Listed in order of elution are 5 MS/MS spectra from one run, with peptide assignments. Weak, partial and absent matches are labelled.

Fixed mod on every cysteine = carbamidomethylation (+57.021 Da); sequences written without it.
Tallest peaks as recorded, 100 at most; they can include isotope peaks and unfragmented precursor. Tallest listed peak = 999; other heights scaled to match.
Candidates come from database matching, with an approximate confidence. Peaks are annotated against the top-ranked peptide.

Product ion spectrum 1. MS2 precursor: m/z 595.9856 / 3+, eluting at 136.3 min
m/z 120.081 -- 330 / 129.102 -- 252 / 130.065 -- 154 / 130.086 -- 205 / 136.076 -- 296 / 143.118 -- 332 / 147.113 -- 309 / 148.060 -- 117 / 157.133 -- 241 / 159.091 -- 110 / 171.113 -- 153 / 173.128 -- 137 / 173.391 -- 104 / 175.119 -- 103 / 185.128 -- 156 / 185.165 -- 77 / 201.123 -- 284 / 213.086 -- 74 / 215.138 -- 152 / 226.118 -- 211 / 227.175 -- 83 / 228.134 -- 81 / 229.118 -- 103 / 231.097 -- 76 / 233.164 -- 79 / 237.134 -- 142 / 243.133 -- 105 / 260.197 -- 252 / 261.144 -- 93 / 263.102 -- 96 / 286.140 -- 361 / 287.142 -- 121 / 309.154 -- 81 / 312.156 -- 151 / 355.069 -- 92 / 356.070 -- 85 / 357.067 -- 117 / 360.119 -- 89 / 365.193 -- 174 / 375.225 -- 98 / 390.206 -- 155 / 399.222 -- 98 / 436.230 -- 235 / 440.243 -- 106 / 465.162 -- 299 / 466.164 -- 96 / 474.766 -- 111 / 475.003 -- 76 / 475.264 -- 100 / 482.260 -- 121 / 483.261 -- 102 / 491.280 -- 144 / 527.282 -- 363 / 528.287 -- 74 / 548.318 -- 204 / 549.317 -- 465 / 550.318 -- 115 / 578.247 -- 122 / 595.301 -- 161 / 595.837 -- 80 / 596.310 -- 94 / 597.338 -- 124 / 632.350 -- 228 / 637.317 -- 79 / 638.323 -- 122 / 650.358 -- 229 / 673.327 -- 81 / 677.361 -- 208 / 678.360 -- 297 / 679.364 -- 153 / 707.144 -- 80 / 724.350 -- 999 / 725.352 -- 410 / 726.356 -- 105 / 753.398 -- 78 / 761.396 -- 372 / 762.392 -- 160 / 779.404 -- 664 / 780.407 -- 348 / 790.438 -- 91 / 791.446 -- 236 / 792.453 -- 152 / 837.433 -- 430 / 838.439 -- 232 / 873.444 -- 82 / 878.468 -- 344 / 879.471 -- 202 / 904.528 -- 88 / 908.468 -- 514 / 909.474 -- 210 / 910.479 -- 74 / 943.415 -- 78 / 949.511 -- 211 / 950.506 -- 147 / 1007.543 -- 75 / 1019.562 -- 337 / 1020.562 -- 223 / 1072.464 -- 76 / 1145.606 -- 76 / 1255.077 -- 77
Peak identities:
120.08	imm(F)
129.10	y1-H2O
130.09	y1-NH3
147.11	y1
237.13	b2
260.20	y2
365.19	b3
375.23	y3
390.21	b7(2+)
436.23	b4
465.16	internal SS[Formyl]FD
466.16	internal SS[Formyl]FD 13C
549.32	b5
550.32	b5 13C
632.35	b6-H2O
637.32	y5
650.36	b6
724.35	y6
725.35	y6 13C
726.36	y6 13C2
761.40	b7-H2O
779.40	b7
780.41	b7 13C
837.43	y7
838.44	y7 13C
878.47	b8
879.47	b8 13C
908.47	y8
909.47	y8 13C
910.48	y8 13C2
949.51	b9
950.51	b9 13C
1007.54	y9
Candidates, best first:
#1 VHQALTEVAISS[Formyl]FDIK - 0.85
Modified residues: formylation on S12
Bond coverage: 13 of 15

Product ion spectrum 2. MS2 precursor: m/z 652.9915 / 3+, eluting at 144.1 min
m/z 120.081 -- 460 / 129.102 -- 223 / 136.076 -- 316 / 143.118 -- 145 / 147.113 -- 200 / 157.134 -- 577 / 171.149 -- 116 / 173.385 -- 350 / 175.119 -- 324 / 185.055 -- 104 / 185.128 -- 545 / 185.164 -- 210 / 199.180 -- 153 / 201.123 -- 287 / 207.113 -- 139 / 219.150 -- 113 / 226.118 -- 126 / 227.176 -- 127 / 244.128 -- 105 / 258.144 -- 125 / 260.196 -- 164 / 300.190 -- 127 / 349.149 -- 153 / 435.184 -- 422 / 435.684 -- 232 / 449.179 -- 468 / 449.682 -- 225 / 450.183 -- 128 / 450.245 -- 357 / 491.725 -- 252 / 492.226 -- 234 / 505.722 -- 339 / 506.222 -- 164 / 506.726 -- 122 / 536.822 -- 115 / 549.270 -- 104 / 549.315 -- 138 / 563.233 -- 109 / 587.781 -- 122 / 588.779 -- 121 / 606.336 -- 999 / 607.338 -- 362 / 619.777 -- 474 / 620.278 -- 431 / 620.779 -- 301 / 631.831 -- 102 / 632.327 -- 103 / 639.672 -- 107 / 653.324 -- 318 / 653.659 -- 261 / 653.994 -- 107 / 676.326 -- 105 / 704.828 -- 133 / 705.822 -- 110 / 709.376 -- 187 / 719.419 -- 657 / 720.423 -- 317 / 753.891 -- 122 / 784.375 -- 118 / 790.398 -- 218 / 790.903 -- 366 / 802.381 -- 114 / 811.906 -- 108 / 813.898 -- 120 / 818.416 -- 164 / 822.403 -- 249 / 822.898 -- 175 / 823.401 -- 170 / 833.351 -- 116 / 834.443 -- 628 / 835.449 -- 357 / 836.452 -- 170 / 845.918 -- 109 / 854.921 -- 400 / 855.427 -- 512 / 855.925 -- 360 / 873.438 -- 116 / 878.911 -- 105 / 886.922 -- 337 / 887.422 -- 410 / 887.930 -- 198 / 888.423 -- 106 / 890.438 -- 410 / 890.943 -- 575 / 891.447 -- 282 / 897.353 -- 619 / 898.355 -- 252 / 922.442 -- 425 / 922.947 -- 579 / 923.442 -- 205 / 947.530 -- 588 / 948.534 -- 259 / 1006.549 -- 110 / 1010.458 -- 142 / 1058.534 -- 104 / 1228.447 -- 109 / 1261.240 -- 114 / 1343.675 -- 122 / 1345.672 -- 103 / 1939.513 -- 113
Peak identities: none made
Candidates, best first: not identified

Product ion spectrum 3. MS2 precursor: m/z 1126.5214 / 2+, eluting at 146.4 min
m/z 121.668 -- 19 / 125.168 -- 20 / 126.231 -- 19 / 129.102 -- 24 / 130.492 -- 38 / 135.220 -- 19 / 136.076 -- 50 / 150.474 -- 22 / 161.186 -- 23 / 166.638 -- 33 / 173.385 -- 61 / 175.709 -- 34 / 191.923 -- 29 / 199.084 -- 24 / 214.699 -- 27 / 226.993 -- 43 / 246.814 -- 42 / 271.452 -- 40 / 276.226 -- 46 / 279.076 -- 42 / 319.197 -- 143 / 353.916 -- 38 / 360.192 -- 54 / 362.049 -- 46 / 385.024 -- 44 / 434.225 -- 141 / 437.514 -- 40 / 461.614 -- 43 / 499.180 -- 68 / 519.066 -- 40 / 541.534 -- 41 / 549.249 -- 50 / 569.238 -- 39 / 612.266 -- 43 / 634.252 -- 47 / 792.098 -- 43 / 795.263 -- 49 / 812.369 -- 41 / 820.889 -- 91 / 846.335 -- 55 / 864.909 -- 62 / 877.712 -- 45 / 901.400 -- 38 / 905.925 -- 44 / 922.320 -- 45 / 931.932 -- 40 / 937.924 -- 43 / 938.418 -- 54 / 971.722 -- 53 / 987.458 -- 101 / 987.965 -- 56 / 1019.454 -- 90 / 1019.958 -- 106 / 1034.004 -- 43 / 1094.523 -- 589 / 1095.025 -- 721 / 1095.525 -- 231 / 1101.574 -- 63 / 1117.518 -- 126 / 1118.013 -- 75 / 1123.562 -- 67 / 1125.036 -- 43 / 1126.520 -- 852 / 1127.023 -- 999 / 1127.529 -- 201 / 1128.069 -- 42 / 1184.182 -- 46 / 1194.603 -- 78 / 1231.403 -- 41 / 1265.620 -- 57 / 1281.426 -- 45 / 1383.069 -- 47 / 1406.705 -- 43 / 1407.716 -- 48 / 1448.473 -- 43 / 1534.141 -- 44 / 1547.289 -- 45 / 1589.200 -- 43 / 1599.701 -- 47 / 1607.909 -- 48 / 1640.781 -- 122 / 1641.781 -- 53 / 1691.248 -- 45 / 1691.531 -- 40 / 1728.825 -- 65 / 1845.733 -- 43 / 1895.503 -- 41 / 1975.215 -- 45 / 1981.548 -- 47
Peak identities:
129.10	y1-H2O
136.08	imm(Y)
319.20	y3
360.19	b3-H2O
434.23	y4
612.27	b5
812.37	y8
820.89	y16(2+)
905.93	y18-CH4SO(2+)
937.92	y18(2+)
938.42	y18(2+) 13C
987.46	y19-CH4SO(2+)
987.97	y19-CH4SO(2+) 13C
1019.45	y19(2+)
1019.96	y19(2+) 13C
1094.52	precursor-CH4SO(2+)
1095.03	precursor-CH4SO(2+) 13C
1095.53	precursor-CH4SO(2+) 13C2
1117.52	precursor-H2O(2+)
1118.01	precursor-H2O(2+) 13C
1123.56	y11
1126.52	precursor(2+)
1127.02	precursor(2+) 13C
1127.53	precursor(2+) 13C2
1194.60	y12
1265.62	y13
1640.78	y16
1641.78	y16 13C
Candidates, best first:
#1 ITYM[Oxidation]SPDYAAPTLAGLDDATK and a sodium ion in place of a proton (+21.982 Da), position not fixed by the fragments - 0.40

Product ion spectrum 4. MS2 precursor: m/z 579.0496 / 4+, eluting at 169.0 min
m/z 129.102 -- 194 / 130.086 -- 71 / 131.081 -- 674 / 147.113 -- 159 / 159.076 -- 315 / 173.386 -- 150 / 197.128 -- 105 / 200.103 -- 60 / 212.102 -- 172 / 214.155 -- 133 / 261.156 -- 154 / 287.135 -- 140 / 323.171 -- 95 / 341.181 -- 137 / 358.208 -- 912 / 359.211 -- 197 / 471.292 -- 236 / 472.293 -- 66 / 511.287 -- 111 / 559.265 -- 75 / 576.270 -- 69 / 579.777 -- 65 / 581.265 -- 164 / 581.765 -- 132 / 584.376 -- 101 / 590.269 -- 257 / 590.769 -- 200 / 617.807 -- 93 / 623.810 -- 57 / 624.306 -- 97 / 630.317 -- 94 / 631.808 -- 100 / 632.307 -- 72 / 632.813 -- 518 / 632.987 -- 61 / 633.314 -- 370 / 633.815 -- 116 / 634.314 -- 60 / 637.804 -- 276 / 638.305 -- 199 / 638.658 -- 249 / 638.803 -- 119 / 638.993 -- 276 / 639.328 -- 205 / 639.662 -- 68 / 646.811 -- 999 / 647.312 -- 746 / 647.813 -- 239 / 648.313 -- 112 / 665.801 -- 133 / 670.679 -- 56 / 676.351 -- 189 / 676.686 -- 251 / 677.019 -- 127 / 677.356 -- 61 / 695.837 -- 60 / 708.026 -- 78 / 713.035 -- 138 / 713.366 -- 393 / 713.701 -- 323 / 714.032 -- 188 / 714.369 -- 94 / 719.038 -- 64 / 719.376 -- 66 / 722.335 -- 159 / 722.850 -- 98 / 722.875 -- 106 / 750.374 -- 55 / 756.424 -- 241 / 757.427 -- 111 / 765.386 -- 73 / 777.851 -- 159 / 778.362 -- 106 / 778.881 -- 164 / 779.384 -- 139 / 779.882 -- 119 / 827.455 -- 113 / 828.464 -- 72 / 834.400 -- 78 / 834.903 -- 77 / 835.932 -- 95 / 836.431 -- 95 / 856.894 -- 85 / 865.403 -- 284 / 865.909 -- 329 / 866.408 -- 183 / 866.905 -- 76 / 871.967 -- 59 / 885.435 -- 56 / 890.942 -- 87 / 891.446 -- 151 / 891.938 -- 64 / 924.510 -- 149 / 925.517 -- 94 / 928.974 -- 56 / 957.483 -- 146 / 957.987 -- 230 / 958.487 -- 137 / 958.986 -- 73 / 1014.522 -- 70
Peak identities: none made
Candidates, best first: none found

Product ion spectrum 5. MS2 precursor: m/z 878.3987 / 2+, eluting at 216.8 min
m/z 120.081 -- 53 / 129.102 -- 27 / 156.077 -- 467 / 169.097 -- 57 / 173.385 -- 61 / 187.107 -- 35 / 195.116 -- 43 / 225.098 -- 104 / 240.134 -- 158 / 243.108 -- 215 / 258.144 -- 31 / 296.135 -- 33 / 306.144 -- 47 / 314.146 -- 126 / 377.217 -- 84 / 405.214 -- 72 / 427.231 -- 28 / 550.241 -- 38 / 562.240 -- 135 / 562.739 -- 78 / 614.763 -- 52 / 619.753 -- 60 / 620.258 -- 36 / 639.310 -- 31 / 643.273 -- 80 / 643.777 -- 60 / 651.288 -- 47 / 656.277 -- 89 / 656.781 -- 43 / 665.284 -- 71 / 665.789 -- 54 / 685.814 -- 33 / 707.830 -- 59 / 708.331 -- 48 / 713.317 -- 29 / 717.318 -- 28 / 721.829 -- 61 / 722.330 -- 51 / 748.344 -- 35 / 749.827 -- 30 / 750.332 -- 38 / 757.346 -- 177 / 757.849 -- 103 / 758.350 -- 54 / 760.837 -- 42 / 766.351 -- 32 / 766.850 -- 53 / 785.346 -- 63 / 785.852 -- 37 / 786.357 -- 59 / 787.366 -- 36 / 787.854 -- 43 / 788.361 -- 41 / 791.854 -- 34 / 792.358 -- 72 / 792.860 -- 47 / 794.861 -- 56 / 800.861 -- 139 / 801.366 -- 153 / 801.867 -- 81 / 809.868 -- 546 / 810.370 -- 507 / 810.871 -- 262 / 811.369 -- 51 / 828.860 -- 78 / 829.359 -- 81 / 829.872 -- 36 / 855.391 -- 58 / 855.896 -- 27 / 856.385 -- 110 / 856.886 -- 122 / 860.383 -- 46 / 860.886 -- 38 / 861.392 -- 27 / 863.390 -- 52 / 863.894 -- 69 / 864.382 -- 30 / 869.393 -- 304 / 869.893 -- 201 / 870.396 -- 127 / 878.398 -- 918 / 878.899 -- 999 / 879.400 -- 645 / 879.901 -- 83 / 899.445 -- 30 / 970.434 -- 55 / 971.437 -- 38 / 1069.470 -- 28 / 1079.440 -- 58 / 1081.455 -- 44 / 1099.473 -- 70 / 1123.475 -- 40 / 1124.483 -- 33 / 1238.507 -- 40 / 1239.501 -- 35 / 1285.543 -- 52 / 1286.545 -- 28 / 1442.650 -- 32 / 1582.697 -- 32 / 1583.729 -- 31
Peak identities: none made
Candidates, best first: no peptide assigned

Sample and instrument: Conditions of this sample: organism: human gut microbiota; material: fecal microbes (stool). Digestion: trypsin. Instrument and fragmentation method: Orbitrap Fusion, HCD.